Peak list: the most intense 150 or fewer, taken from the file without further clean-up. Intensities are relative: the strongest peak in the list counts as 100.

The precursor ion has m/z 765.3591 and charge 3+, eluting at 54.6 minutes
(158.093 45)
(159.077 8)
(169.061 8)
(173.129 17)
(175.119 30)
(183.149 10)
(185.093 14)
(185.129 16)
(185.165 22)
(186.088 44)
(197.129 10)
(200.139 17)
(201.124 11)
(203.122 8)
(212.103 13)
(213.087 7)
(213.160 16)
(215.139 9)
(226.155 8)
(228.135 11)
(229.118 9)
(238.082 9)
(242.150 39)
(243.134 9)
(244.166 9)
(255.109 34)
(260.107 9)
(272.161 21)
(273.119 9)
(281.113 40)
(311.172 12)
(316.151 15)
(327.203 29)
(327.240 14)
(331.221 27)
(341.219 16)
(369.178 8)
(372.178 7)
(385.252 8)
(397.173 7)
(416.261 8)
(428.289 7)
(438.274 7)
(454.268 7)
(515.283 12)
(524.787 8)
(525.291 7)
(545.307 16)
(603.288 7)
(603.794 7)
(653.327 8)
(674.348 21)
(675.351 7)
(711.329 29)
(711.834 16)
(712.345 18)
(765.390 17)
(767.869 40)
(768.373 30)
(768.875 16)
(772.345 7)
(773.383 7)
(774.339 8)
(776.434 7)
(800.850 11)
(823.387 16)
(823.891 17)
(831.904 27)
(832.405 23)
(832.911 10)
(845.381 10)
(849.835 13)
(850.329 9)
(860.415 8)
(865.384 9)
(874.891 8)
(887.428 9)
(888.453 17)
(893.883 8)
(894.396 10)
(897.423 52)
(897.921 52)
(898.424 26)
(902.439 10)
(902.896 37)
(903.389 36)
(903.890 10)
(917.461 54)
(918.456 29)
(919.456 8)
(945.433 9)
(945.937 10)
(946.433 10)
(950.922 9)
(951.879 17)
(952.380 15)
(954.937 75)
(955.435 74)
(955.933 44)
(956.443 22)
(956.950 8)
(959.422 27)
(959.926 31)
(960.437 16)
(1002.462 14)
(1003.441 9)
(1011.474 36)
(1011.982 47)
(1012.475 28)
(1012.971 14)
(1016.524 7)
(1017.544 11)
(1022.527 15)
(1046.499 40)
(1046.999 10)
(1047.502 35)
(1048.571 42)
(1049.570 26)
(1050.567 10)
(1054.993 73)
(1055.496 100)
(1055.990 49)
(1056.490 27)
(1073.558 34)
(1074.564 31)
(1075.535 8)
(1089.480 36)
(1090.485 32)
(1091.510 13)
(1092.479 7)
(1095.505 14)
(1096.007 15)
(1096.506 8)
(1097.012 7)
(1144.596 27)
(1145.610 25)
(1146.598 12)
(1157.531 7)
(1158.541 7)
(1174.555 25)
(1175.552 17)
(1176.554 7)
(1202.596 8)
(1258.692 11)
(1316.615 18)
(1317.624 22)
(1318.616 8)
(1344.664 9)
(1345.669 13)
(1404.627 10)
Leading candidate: NASLDMQLSELTEASEEDRR
How sure: firm, 99%
Modifications: none; Formula: C91H152N28O39S; Monoisotopic mass: 2293.0492 Da; Matched intensity: 47%; Cleavages seen: 10 of 19; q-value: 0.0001; Order not shown by the fragments: N1-A2, S9-E10, L11-D18
Fragment annotation:
| m/z | ion |
|---|---|
| 175.119 | y1 |
| 331.221 | y2 |
| 603.288 | y10^2 |
| 711.329 | y12^2 |
| 767.869 | y13^2 |
| 831.904 | y14^2 |
| 897.423 | y15^2 |
| 954.937 | y16^2 |
| 1011.474 | y17^2 |
| 1054.993 | y18^2 |
| 186.088 | b2 |
| 273.119 | b3 |
| 1089.480 | b10 |
| 774.339 | y6-NH3 |
| 845.381 | y7-NH3 |
| 1316.615 | y11-H2O |
| 1404.627 | y12-NH3 |
| 823.387 | y14-NH3^2 |
| 1002.462 | y17-H2O^2 |
| 169.061 | b2-NH3 |
| 255.109 | b3-H2O |
| 369.178 | b4-NH3 |
| 158.093 | a2 |
| 272.161 | internal ASL |
| 316.151 | internal SLD |
| 603.794 | y10^2 13C |
| 711.834 | y12^2 13C |
| 768.373 | y13^2 13C |
| 768.875 | y13^2 13C2 |
| 823.891 | y14-NH3^2 13C |
| 832.405 | y14^2 13C |
| 832.911 | y14^2 13C2 |
| 897.921 | y15^2 13C |
| 898.424 | y15^2 13C2 |
| 955.435 | y16^2 13C |
| 955.933 | y16^2 13C2 |
| 956.443 | y16^2 13C3 |
| 1011.982 | y17^2 13C |
| 1012.475 | y17^2 13C2 |
| 1012.971 | y17^2 13C3 |
| 1055.496 | y18^2 13C |
| 1055.990 | y18^2 13C2 |
| 1056.490 | y18^2 13C3 |
| 1090.485 | b10 13C |
| 1317.624 | y11-H2O 13C |
| 1318.616 | y11-H2O 13C2 |

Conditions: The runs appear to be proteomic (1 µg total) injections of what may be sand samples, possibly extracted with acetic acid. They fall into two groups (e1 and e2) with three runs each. The enzyme used for digestion was trypsin. Precursors were fragmented using HCD.